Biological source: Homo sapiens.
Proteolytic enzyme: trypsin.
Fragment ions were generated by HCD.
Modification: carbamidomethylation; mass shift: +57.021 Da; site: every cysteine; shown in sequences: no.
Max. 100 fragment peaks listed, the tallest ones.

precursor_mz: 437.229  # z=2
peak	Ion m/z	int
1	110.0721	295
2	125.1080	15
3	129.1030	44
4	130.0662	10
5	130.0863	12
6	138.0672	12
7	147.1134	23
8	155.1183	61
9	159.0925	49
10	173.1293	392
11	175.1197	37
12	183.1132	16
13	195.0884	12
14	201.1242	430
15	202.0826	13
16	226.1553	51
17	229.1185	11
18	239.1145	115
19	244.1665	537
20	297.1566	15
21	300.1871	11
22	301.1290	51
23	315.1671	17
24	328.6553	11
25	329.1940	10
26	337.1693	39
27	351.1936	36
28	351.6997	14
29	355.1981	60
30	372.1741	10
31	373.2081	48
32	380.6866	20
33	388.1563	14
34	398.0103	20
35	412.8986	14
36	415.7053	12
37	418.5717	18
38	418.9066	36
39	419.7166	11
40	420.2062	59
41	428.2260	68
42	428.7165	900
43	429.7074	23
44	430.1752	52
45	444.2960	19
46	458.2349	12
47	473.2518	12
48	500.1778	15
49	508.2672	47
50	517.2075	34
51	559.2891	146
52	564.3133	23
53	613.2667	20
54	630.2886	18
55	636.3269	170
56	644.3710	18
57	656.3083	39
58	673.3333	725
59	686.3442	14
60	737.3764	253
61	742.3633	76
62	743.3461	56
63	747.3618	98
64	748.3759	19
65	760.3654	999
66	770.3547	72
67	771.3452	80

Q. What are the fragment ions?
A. y1 +K (147.11), y2 +P (244.17), y3 +E (373.21), y4 +W (559.29), y5 +N (673.33), y5²⁺ (337.17), y6 +S (760.37), y6²⁺ (380.69), b2 +LS (201.12), b3 +N (315.17), b5 +WE (630.29), y1-H2O (129.10), y1-NH3 (130.09), y2-H2O (226.16), y3-H2O (355.20), y5-NH3 (656.31), y5-NH3²⁺ (328.66), y6-NH3 (743.35), y6-NH3²⁺ (372.17), b2-H2O (183.11), b3-H2O (297.16), b5-NH3 (613.27), a2 (173.13), parent-H2O²⁺ (428.23), parent-NH3²⁺ (428.72), internal SN (202.08), internal NW (301.13), internal NWE (430.18), internal SNWE (517.21), immonium W (159.09)

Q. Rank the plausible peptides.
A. LSNWEPK (99%)

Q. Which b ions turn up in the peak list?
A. b2, b3 and b5.

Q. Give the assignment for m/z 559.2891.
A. At m/z 559.2891 the ion is y4, which denotes the last 4 residues (WEPK), charge 1+.

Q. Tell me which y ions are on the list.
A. y1, y2, y3, y4, y5 and y6.